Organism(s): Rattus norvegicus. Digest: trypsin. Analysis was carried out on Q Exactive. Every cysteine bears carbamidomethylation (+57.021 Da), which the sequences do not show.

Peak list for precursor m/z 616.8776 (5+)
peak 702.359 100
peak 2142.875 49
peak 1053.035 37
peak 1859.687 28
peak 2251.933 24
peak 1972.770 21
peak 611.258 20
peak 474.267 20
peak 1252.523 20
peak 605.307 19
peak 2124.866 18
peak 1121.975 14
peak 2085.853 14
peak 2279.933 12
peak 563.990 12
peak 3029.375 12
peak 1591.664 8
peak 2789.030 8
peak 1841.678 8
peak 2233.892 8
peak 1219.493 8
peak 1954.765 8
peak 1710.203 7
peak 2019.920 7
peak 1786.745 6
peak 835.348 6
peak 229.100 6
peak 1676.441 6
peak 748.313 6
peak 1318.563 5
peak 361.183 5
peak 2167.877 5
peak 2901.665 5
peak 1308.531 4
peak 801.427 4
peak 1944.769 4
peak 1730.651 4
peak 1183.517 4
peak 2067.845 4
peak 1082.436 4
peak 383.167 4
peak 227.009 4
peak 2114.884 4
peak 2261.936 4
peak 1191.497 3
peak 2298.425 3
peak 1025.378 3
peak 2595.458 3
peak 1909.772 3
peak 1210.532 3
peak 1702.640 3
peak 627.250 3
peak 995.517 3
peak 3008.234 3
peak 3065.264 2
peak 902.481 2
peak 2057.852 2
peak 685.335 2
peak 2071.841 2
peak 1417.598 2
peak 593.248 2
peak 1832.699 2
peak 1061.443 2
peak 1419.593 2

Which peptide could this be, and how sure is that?
HASSPMHSPEPDCCHELLGHVPMLADR
Certainty: 99%

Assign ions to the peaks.
229.100  int(PM)
361.183  y3
383.167  b4
474.267  y4
593.248  b6-18
605.307  y5
611.258  b6
685.335  y6-17
702.359  y6
748.313  b7
801.427  y7
835.348  b8
1061.443  b10
1702.640  a15
1730.651  b15
1841.678  b16-18
1859.687  b16
1944.769  a17
1954.765  b17-18
1972.770  b17
2019.920  y17
2057.852  a18
2067.845  b18-18
2085.853  b18
2114.884  a19
2124.866  b19-18
2142.875  b19
2251.933  a20
2261.936  b20-18
2279.933  b20

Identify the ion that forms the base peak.
For m/z 702.359, the assignment is y6: the last 6 residues (PMLADR), charge 1+.